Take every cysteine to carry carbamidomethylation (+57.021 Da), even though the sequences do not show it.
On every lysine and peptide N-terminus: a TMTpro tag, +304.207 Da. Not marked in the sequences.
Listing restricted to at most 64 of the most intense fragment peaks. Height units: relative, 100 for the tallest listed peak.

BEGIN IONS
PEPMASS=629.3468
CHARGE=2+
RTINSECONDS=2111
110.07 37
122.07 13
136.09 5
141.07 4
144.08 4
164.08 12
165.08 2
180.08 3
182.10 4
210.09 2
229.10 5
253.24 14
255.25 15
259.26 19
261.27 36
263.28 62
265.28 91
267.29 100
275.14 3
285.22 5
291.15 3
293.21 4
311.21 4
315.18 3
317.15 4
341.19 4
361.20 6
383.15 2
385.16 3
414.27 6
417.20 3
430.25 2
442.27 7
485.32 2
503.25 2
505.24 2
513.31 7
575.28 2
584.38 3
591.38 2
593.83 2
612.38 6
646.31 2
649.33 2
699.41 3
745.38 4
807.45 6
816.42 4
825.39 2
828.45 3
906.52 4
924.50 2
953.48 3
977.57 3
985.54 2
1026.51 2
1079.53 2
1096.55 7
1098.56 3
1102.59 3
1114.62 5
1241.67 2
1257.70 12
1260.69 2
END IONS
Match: HAVAEEAAR
How sure: 0.50
Next best: none close
Fragment annotation:
110.07 imm(H)
414.27 a1
442.27 b1
485.32 a2
513.31 b2
575.28 y5
584.38 a3
612.38 b3
646.31 y6
745.38 y7
816.42 y8

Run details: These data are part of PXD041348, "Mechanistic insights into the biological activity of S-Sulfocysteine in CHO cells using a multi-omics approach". The analysed material came from Cricetulus griseus. Sample conditions: run type: fraction series; strain: CHO-K1 GS; material: cells; extract: tryptic peptides, high pH reversed-phase fraction; fraction: fraction 2. Proteolysis was carried out with trypsin. Instrument for these spectra: timsTOF Pro.